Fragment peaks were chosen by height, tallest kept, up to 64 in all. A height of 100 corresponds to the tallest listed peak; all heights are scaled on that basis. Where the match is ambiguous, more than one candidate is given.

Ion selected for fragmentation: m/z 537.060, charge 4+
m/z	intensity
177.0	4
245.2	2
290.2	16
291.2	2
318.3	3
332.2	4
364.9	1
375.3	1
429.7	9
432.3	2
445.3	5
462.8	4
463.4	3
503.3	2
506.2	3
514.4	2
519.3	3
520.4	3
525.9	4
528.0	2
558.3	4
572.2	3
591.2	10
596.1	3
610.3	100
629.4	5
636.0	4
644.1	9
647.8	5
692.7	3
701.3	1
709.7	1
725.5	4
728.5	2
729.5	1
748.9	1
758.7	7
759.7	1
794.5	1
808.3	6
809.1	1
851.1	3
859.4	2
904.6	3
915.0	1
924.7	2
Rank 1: (+57.02)-FIGGVVNDPHKPVVAILGGAK [80%]; alternatively anything else [20%]
Assigned peaks: 332.2 is y4, 445.3 is y5, 558.3 is y6, 629.4 is y7, 728.5 is y8, 924.7 is y10, 462.8 is y10^2, 644.1 is y13^2, 429.7 is y13^3, 591.2 is y18^3, 610.3 is y19^3, 318.3 is b2, 859.4 is b8, 851.1 is b16^2, 177.0 is a1, 290.2 is a2, 729.5 is y8+i

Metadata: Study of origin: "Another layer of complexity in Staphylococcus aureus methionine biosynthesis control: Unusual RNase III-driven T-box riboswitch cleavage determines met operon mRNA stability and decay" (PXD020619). The analysed material came from Staphylococcus aureus subsp. aureus str. Newman. Conditions of this sample: strain: Newman; material: cells; medium: chemically defined medium without methionine; treatment: methionine addition after methionine deprivation; dose: 10 mM methionine. Proteolytic enzyme: trypsin. Fragment masses are of low resolution, good to about 0.5 m/z.